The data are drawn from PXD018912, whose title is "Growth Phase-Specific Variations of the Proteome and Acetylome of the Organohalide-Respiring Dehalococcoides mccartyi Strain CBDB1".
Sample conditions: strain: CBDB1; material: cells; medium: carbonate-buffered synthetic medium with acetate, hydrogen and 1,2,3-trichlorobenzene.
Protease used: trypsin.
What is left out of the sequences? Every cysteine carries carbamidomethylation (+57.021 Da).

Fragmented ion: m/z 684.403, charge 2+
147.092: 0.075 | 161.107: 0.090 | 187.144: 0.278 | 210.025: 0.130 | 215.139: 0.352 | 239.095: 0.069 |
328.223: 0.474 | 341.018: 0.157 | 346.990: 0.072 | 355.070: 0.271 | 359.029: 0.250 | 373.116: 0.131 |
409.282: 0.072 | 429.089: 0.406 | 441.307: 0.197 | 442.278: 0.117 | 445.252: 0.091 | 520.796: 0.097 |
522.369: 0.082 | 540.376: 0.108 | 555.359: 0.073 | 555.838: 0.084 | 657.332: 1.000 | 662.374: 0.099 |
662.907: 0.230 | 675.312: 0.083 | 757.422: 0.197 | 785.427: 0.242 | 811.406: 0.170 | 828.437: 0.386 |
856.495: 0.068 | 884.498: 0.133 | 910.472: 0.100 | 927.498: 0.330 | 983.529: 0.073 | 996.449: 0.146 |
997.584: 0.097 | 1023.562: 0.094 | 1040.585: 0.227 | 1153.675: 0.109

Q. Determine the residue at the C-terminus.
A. The residue is arginine (R).

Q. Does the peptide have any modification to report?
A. Yes, specifically carbamylation on K6.

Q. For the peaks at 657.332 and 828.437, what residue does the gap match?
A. The gap equals 171.105 and corresponds to lysine (K) with carbamylation, which has a residue mass of 171.101.

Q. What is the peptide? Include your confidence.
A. TLLLVK[+43.0058]PDGVNR
Certainty: fairly high

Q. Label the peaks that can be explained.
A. a(2) at 187.144 | b(2) at 215.139 | b(3) at 328.223 | b(4) at 441.307 | y(4) at 445.252 | y(9)^2+ at 520.796 | b(5)-18 at 522.369 | b(5) at 540.376 | y(6) at 657.332 | y(7)-17 at 811.406 | y(7) at 828.437 | y(8)-17 at 910.472 | y(8) at 927.498 | y(9)-17 at 1023.562 | y(9) at 1040.585 | y(10) at 1153.675

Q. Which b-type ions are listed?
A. b2, b3, b4 and b5.